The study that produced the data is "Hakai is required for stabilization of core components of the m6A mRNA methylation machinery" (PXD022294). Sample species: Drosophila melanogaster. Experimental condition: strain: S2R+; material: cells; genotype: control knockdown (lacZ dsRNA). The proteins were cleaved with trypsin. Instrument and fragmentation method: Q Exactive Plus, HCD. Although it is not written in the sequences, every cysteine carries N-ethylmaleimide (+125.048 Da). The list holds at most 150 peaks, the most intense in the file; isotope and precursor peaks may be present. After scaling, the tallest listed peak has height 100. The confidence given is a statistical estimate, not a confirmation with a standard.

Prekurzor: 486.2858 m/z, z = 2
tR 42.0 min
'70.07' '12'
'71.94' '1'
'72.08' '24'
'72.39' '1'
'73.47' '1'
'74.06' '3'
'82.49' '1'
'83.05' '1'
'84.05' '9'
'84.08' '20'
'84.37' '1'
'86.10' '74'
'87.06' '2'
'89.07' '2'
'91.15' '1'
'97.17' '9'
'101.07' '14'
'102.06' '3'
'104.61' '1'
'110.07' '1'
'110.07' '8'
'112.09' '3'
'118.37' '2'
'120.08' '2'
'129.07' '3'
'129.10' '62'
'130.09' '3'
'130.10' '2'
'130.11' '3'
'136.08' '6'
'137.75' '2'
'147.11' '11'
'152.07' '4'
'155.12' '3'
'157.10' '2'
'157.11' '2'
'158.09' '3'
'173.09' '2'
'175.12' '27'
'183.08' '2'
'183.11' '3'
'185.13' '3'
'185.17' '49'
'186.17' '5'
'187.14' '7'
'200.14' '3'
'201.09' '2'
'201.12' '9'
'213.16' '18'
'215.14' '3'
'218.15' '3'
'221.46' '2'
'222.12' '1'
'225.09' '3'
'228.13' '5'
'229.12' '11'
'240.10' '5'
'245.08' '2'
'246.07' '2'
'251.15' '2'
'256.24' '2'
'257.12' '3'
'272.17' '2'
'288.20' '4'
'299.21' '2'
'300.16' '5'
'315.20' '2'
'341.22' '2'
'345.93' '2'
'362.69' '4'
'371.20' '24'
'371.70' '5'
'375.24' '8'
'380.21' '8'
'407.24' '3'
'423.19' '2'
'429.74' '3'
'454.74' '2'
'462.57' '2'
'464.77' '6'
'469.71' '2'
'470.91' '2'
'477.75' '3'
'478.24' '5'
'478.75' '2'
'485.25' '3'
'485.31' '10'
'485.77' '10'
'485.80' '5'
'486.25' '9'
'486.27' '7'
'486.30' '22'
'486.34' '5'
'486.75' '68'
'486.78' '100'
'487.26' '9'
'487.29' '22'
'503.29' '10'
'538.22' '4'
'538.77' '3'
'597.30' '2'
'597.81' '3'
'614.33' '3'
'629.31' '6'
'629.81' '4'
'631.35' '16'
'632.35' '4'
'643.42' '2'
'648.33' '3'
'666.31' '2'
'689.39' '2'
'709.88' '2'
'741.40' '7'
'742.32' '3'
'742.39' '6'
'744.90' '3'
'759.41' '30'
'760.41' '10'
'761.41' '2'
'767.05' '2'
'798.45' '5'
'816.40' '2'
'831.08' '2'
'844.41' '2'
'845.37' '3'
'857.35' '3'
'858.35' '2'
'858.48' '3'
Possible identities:
  LVQQQSLR [very high]
Calculated mass: 970.5560 Da; Explained intensity: 40%; Neutral mass: 970.557 Da
Interpreted peaks: 72.08 Imm-V | 84.05 Imm-Q-NH3 | 86.10 Imm-L/I | 101.07 Imm-Q | 112.09 Imm-R-NH3 | 157.11 y1-H2O | 158.09 y1-NH3 | 175.12 y1 | 183.11 internal-SL-H2O | 185.17 a2 | 186.17 a2 isotope | 200.14 internal-VQ-CO | 201.12 internal-SL | 213.16 b2 | 228.13 internal-VQ | 257.12 internal-QQ | 288.20 y2 | 341.22 b3 | 371.20 y6-H2O 2+ | 371.70 y6-H2O 2+ isotope | 375.24 y3 | 380.21 y6 2+ | 429.74 y7 2+ | 503.29 y4 | 614.33 y5-NH3 | 631.35 y5 | 632.35 y5 isotope | 741.40 y6-H2O | 742.39 y6-NH3 | 759.41 y6 | 760.41 y6 isotope | 761.41 y6 2nd isotope | 858.48 y7